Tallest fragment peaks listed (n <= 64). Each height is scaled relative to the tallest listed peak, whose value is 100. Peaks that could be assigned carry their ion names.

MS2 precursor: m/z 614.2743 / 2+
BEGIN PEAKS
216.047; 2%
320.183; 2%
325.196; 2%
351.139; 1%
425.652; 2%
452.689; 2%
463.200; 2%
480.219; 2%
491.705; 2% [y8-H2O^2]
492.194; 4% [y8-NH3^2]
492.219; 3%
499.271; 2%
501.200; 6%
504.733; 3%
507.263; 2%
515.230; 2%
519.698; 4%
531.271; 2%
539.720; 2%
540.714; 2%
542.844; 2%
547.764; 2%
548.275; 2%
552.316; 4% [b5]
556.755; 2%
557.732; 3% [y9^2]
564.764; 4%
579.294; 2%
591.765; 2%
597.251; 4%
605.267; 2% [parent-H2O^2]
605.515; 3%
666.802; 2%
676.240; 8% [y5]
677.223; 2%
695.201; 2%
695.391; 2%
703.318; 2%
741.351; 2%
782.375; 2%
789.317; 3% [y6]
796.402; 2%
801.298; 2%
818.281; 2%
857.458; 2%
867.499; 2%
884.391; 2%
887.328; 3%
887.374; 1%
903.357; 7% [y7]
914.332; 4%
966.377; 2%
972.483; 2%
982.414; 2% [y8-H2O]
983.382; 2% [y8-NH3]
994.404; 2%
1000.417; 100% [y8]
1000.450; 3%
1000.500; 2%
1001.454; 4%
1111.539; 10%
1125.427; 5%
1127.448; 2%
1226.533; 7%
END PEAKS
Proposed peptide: LNPNLY(+79.97)DNGK (prob. 99%)
Elemental formula: C50H79N14O20P; Intensity explained: 51%; From protein: (E3-independent) E2 ubiquitin-conjugating enzyme (UBE2O, Q9C0C9); Protein positions: 1029-1038; Species: Homo sapiens

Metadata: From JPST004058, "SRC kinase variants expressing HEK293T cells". Sampled organism(s): Homo sapiens. The sample: strain: HEK293T; material: cell lysate; extract: TiO2 phosphopeptide enrichment. Peptides were produced with trypsin as the protease.